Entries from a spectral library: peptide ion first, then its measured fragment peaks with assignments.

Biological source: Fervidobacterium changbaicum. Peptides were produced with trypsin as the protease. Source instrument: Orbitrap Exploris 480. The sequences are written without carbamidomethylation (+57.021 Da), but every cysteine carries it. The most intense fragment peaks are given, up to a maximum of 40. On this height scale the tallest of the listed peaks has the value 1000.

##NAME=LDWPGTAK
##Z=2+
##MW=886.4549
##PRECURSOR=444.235
mz	Int.	assignment
120.081	310
129.102	98	y1-H2O
133.043	42
136.075	77
143.118	76
147.113	75	y1
149.045	153
159.091	373	imm(W)
167.055	145
175.118	82
183.113	57
197.128	38
201.123	109	a2
207.113	44
219.150	75
225.042	78
226.542	103
229.118	70	b2
246.127	74
257.125	42
272.670	65
274.122	47
321.666	63	y6-NH3++
327.165	58	int. PGTA
341.017	215
359.028	1000
376.219	44	y4
408.227	44
429.087	39
455.259	56	y5-H2O
456.293	42
464.767	73
473.271	302	y5
544.784	208
618.317	92
658.386	77
659.350	140	y6
699.348	71
774.379	88	y7
798.429	46
Confidence: high